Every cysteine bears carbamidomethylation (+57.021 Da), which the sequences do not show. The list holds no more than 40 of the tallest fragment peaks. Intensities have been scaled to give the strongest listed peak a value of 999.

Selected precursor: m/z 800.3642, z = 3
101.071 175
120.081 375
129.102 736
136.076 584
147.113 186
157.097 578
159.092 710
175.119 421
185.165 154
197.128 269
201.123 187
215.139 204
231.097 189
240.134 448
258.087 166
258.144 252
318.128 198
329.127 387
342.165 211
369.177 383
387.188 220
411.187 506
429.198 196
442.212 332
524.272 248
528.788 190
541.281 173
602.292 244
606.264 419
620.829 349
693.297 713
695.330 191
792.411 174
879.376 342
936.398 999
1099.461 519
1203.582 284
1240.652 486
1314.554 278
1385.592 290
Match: [+43.0058]-LTESPCALVASQYGWSGNMER
Conf.: 0.99
Also possible: none found
Formula: C101H155N29O35S2 | Calculated monoisotopic mass: 2398.0682 Da | Bonds covered: 11 of 20 | Protein match: Endoplasmin (HSP90B1, P14625) | Measured neutral mass: 2398.071 Da | Residues whose order the peaks leave open: S4-V9, S11-Q12, G17-E20
Peak assignments:
* 101.071 = Q immonium
* 129.102 = a1
* 136.076 = Y immonium
* 157.097 = b1
* 159.092 = W immonium
* 175.119 = y1
* 231.097 = TE internal
* 240.134 = b2-H2O
* 258.144 = b2
* 318.128 = TES internal
* 329.127 = PCA internal
* 369.177 = b3-H2O
* 387.188 = b3
* 442.212 = PCAL internal
* 541.281 = PCALV internal
* 606.264 = y5
* 693.297 = y6
* 879.376 = y7
* 936.398 = y8
* 1099.461 = y9
* 1314.554 = y11
* 1385.592 = y12

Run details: The sample material stems from Homo sapiens. Proteolytic enzyme: trypsin. Which fragmentation method? HCD.